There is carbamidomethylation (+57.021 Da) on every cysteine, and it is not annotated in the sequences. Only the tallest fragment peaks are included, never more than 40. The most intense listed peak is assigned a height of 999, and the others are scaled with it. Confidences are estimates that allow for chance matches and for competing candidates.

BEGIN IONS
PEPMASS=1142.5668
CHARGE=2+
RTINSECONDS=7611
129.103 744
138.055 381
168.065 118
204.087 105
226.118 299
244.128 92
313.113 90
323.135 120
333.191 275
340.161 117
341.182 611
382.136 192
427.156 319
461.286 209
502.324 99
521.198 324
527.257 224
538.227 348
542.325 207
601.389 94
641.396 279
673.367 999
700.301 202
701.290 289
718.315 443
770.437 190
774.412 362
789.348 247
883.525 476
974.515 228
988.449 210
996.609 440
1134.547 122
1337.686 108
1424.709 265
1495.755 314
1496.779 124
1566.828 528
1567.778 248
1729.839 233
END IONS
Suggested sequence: [Gln->pyro-Glu]-QSNNKYAASSYLSLTPDKWK [firm]
Mods: cyclisation to pyroglutamate on the N-terminus
Monoisotopic mass: 2283.1172 Da
Mass error: +0.8 ppm
Bond coverage: 10 of 19
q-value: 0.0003
Order not shown by the fragments: Q1-N3, K5-Y6, A8-S9, S10-L12, S13-L14, P16-D17, W19-K20
Fragment matches: 129.103 (y1-H2O+) | 244.128 (DK internal) | 313.113 (b3+) | 333.191 (y2+) | 341.182 (PDK internal) | 427.156 (b4+) | 461.286 (y3+) | 527.257 (PDKW internal) | 538.227 (b5-NH3+) | 673.367 (y5+) | 700.301 (b6-H2O+) | 701.290 (b6-NH3+) | 718.315 (b6+) | 774.412 (y6+) | 789.348 (b7+) | 974.515 (y8+) | 1337.686 (y11+) | 1495.755 (y13+) | 1566.828 (y14+)

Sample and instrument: Sample from Canis lupus familiaris. Sample details: material: serum; extract: SCX elution 100 mM NH4HCO3. The digestion used trypsin. The instrument in this experiment was Q Exactive.